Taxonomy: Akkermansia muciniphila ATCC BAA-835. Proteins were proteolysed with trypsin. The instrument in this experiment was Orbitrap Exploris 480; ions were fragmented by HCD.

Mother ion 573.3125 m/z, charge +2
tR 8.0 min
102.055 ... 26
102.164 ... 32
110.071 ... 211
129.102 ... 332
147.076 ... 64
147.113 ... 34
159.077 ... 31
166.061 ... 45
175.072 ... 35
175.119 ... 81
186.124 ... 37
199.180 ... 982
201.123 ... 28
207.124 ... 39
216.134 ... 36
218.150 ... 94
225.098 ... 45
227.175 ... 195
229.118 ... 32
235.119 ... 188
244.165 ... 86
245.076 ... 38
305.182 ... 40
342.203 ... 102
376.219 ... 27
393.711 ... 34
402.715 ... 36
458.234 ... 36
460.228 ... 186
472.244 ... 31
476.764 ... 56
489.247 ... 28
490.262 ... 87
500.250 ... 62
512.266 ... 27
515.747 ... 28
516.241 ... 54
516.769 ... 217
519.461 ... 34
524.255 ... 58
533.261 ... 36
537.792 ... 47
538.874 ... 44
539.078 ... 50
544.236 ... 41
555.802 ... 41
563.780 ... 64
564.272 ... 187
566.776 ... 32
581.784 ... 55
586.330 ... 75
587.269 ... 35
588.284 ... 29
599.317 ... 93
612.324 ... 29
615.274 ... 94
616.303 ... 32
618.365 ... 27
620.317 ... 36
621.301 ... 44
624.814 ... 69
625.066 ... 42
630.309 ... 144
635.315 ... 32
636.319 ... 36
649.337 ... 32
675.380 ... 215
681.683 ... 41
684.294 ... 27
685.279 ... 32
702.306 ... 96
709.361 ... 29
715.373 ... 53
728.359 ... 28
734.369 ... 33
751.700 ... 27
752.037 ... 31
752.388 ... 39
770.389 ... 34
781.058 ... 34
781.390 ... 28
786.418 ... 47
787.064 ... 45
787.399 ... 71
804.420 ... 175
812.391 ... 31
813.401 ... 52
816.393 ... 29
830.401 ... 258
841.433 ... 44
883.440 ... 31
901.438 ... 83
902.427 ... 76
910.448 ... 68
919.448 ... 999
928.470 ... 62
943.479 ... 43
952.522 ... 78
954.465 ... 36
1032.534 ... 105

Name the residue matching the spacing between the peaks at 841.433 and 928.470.
It works out to 87.037, which fits serine (S) (residue mass 87.032).

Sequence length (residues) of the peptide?
Residues: 11.

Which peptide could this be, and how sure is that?
LIDEGKNASKA
ID confidence: 99%

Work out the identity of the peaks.
218.150 y2, 305.182 y3, 376.219 y4, 490.262 y5, 675.380 y7, 804.420 y8, 402.715 y8++, 919.448 y9, 460.228 y9++, 1032.534 y10, 516.769 y10++, 227.175 b2, 342.203 b3, 841.433 b8, 928.470 b9, 201.123 y2-NH3, 786.418 y8-H2O, 787.399 y8-NH3, 393.711 y8-H2O++, 901.438 y9-H2O, 902.427 y9-NH3, 752.388 b7-H2O, 199.180 a2, 159.077 int(AS), 186.124 int(GK), 216.134 int(SK), 229.118 int(ID), 245.076 int(DE), 102.055 Imm-E

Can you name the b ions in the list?
b2, b3, b8 and b9.

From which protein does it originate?
Type II toxin-antitoxin system RelE/ParE family toxin (Amuc_0462, B2UNI8), residues 112 to 122.

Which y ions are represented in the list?
y2, y3, y4, y5, y7, y8, y9 and y10.